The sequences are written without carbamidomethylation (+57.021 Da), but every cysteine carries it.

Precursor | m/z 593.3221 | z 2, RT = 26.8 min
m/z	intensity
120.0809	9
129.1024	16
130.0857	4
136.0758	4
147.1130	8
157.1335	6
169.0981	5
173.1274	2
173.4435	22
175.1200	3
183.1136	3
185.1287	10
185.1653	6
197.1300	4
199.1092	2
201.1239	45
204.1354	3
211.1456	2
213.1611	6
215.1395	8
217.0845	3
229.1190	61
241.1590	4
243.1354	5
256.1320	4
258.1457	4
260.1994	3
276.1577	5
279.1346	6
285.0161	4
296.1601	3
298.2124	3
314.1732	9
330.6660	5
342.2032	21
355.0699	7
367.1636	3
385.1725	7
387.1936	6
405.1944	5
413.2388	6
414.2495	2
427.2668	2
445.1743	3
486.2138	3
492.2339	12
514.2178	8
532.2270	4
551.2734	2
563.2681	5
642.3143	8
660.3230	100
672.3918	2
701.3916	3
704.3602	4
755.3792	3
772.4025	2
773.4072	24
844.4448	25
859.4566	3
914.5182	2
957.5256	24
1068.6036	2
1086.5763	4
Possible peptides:
  VELALPASEEK (0.99)
PTMs: none | Theoretical neutral mass: 1184.6289 Da | Matched intensity: 78% | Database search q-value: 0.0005 | Source protein: Uncharacterized protein (HMPREF0397_0003, D5R9W8) | Location: 296-306 | Taxon: Fusobacterium nucleatum
Explained peaks: 129.1024 y1-H2O, 130.0857 y1-NH3, 147.1130 y1, 157.1335 internal-LA-CO, 169.0981 internal-PA, 185.1287 internal-LA, 201.1239 a2, 211.1456 internal-LP, 215.1395 internal-EL-CO, 217.0845 internal-SE, 229.1190 b2, 243.1354 internal-EL, 256.1320 internal-PAS, 258.1457 y2-H2O, 276.1577 y2, 296.1601 internal-ELA-H2O, 298.2124 internal-LAL, 314.1732 internal-ELA, 330.6660 y6++, 342.2032 b3, 385.1725 internal-PASE, 387.1936 y3-H2O, 405.1944 y3, 413.2388 b4, 492.2339 y4, 514.2178 internal-PASEE, 563.2681 y5, 642.3143 y6-H2O, 660.3230 y6, 773.4072 y7, 844.4448 y8, 957.5256 y9, 1086.5763 y10

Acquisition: Sample origin: Fusobacterium nucleatum subsp. nucleatum ATCC 23726. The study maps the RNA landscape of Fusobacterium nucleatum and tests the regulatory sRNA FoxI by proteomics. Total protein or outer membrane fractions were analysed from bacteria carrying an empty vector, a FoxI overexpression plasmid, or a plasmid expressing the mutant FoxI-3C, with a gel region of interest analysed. Experimental condition: strain: ATCC 23726. The protease here was trypsin. The instrument was Orbitrap Fusion, and the fragmentation method was HCD.